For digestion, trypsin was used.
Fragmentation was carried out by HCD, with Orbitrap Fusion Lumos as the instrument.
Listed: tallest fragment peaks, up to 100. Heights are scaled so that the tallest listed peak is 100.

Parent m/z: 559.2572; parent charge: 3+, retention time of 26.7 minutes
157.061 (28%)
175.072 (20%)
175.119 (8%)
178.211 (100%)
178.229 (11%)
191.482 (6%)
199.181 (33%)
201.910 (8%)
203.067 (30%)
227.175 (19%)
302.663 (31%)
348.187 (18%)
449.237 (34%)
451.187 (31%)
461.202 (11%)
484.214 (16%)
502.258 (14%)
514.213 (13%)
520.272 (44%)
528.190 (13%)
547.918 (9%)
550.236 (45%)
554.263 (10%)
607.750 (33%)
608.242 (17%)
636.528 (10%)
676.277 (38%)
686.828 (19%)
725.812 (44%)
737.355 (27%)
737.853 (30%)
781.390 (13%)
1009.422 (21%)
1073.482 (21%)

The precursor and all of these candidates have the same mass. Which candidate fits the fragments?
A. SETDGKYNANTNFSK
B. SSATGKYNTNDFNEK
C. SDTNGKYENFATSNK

SDTNGKYENFATSNK, labeled C. Match counts for b and y ions: 1 for A, 1 for B and 9 for C.

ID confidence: very strong
Interpreted peaks:
y3	348.187
y4	449.237
y5	520.272
y7	781.390
y9	1073.482
y12(2+)	686.828
y13(2+)	737.355
b2	203.067
b9	1009.422
y5-H2O	502.258
a2	175.072
y13(2+) 13C	737.853